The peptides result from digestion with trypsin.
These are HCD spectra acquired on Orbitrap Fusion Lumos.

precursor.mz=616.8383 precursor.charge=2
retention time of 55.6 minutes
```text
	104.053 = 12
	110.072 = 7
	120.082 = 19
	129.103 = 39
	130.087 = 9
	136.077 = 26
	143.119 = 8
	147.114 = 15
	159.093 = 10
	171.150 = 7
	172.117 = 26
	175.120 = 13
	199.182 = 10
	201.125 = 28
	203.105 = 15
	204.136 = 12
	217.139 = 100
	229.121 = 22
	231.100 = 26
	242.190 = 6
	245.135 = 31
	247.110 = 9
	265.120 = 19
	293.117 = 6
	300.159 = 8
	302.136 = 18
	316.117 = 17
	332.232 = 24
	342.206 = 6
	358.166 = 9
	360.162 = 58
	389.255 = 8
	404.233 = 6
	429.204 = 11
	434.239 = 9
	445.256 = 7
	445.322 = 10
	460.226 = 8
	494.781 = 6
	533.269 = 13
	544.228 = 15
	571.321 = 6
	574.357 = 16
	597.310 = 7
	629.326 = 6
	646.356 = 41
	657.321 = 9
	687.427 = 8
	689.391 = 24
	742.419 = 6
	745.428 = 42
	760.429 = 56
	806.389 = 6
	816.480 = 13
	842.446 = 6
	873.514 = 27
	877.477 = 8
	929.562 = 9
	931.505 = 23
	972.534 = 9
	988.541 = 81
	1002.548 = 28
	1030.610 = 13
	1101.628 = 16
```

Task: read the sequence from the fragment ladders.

At charge 2+, a precursor m/z of 616.8383 gives a neutral mass of 1231.662 Da.

y ions in order from the C-terminus, measured from water plus a proton (19.018):
y1 147.114: +128.096 = K
y2 204.136: +57.022 = G
y3 332.232: +128.096 = K
y4 445.322: +113.090 = L/I
y5 574.357: +129.035 = E
y6 689.391: +115.034 = D
y7 760.429: +71.038 = A
y8 873.514: +113.085 = L/I
y9 988.541: +115.027 = D
y10 1101.628: +113.087 = L/I
The gap from the last y ion to the whole peptide (MH+) is 131.04, which corresponds to M

b series, reading in from the N-terminus, initial value a proton (1.007):
b2 245.135: +244.128 = a gap (could be F + P, or L/I + M, in either order)
b3 360.162: +115.027 = D

Match: MLDIADELKGK, calculated mass 1231.648 Da. Note that the steps do not separate L from I.

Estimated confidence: confident
Assignments:
104.053 → imm. M
129.103 → y1-H2O
130.087 → y1-NH3
147.114 → y1
201.125 → int(LD-CO)
204.136 → y2
217.139 → a2
229.121 → int(LD)
242.190 → int(LK)
245.135 → b2
300.159 → int(DIA)
316.117 → int(ADE)
332.232 → y3
342.206 → int(LDI)
358.166 → int(DEL)
360.162 → b3
429.204 → int(IADE)
445.322 → y4
574.357 → y5
689.391 → y6
742.419 → y7-H2O
760.429 → y7
873.514 → y8
988.541 → y9
1101.628 → y10